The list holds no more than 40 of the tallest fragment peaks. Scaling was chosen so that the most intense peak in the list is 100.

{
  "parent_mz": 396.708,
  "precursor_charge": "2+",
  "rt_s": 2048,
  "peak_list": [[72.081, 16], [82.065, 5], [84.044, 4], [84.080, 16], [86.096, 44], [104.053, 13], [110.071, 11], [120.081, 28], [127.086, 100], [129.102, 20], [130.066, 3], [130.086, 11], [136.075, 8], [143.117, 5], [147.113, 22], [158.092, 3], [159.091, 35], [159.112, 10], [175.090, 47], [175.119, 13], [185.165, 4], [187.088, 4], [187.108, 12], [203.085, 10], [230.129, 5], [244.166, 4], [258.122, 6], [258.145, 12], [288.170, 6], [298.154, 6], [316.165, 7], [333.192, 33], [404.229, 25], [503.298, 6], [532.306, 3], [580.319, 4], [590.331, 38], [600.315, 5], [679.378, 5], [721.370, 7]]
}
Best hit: AMSVAWK, 99%
PTMs: none | Share of listed intensity explained: 57% | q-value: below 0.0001 | From protein: Coatomer protein complex, subunit alpha, putative (TGME49_240650, A0A125YGM1) | Organism: Toxoplasma gondii
Labelled peaks:
175.09 → a2
590.33 → y5
159.09 → immonium W
333.19 → y2
404.23 → y3
147.11 → y1
129.10 → y1-18
84.08 → immonium K-17
72.08 → immonium V
104.05 → immonium M
258.15 → internal SVA
187.11 → internal SV
130.09 → y1-17
159.11 → internal SV-28
203.09 → b2
721.37 → y6
316.17 → y2-17
258.12 → internal AW
503.30 → y4
230.13 → internal AW-28

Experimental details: The biological material was derived from Toxoplasma gondii ME49. Conditions of this sample: strain: ME49; extract: in-gel tryptic digest. Enzyme used for proteolysis: trypsin. Spectrometer: Orbitrap Eclipse.